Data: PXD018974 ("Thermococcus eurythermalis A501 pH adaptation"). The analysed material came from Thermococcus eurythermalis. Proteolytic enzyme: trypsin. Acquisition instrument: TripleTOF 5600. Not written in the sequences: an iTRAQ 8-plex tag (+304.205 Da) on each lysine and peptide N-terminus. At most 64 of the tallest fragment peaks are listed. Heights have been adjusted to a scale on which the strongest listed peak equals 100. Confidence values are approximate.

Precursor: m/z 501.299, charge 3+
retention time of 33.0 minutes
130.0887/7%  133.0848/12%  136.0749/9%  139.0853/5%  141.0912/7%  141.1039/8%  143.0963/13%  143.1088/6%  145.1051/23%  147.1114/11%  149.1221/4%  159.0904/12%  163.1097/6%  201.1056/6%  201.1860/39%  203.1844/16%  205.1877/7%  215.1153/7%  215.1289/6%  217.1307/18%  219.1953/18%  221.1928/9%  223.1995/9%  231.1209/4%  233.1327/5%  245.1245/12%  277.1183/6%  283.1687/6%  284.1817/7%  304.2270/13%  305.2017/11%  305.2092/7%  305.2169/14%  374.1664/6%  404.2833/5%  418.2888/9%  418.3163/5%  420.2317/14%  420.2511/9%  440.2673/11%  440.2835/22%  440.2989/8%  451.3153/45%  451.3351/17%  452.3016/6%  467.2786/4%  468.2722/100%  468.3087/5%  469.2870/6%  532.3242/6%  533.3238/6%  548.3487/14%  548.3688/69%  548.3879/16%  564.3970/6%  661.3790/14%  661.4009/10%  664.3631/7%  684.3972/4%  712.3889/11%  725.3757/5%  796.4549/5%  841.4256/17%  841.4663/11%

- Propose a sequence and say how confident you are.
  YPFEIPK
Probability: 99%

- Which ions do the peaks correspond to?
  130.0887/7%[?]  133.0848/12%[?]  136.0749/9%[Imm-Y]  139.0853/5%[?]  141.0912/7%[?]  141.1039/8%[?]  143.0963/13%[?]  143.1088/6%[?]  145.1051/23%[?]  147.1114/11%[?]  149.1221/4%[?]  159.0904/12%[?]  163.1097/6%[?]  201.1056/6%[?]  201.1860/39%[?]  203.1844/16%[?]  205.1877/7%[?]  215.1153/7%[?]  215.1289/6%[?]  217.1307/18%[?]  219.1953/18%[?]  221.1928/9%[?]  223.1995/9%[?]  231.1209/4%[?]  233.1327/5%[?]  245.1245/12%[?]  277.1183/6%[?]  283.1687/6%[?]  284.1817/7%[?]  304.2270/13%[?]  305.2017/11%[?]  305.2092/7%[tag ion]  305.2169/14%[?]  374.1664/6%[int(PFE)]  404.2833/5%[?]  418.2888/9%[?]  418.3163/5%[?]  420.2317/14%[?]  420.2511/9%[?]  440.2673/11%[?]  440.2835/22%[a_1]  440.2989/8%[?]  451.3153/45%[y_1]  451.3351/17%[?]  452.3016/6%[?]  467.2786/4%[?]  468.2722/100%[b_1]  468.3087/5%[?]  469.2870/6%[y_5++]  532.3242/6%[?]  533.3238/6%[?]  548.3487/14%[?]  548.3688/69%[y_2]  548.3879/16%[?]  564.3970/6%[?]  661.3790/14%[?]  661.4009/10%[?]  664.3631/7%[?]  684.3972/4%[a_3]  712.3889/11%[b_3]  725.3757/5%[?]  796.4549/5%[?]  841.4256/17%[b_4]  841.4663/11%[?]